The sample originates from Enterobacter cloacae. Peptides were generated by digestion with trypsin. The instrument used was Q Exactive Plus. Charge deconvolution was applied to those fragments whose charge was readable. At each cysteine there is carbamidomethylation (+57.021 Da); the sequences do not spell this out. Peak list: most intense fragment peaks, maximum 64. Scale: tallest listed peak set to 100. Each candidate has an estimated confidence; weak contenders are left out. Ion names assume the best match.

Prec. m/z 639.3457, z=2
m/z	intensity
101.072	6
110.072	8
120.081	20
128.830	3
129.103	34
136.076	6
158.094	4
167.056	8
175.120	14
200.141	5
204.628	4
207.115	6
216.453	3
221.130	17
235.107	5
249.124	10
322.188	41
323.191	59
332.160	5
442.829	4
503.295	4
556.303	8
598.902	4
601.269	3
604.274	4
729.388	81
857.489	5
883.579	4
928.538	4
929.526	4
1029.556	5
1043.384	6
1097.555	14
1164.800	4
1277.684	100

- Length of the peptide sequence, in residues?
  11 residues in total.

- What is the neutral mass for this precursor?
  First m/z − 1.00728, then × 2: 1276.677 Da.

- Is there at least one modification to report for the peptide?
  None.

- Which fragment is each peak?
  175.120: y1+ +R; 503.295: y4+ +TVQ; 729.388: y6+ +PE; 857.489: y7+ +K; 928.538: y8+ +A; 1029.556: y9+ +T; 249.124: b2+ +TF; 158.094: y1-NH3+; 332.160: b3-H2O+; 221.130: a2+; 1277.684: precursor+; 101.072: immonium Q; 120.081: immonium F

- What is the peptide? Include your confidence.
  1) TFTAKPETVQR | confident, 99%

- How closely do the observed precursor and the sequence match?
  The calculated m/z comes out at 639.3461, for an error of -0.5 ppm.